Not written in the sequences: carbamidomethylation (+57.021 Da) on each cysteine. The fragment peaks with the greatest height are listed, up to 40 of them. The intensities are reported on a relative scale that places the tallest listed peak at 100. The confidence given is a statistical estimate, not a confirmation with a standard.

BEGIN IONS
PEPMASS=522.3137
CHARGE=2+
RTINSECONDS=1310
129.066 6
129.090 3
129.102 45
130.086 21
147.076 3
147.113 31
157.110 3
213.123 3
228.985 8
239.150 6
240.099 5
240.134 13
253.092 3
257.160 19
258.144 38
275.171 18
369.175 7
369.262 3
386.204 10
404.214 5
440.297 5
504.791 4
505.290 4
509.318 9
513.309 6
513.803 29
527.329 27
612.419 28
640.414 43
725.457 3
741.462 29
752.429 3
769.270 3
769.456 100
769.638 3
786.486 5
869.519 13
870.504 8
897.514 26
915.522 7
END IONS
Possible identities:
1) RLVASIEQK	0.99
Modifications: none
Molecular formula: C45H82N14O14
Calculated monoisotopic mass: 1042.6135 Da
Share of listed intensity explained: 84%
Neutral mass: 1042.613 Da
Peak labels: {"y1-H2O": 129.102, "y1-NH3": 130.086, "y1": 147.113, "y2-H2O": 257.160, "y2-NH3": 258.144, "y2": 275.171, "b3": 369.262, "y3-H2O": 386.204, "y3": 404.214, "b4": 440.297, "b5-H2O": 509.318, "p-H2O^2": 513.309, "p-NH3^2": 513.803, "b5": 527.329, "a6": 612.419, "b6": 640.414, "a7": 741.462, "b7-NH3": 752.429, "b7": 769.456, "a8": 869.519, "b8": 897.514}

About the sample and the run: Conditions of this sample: organism: Metallosphaera javensis and Candidatus Micrarchaeota ARM-1; material: whole cells; treatment: co-culture with symbiont ARM-1. The proteins had been digested by trypsin. Fragmentation by HCD; spectra measured on Orbitrap Exploris 480.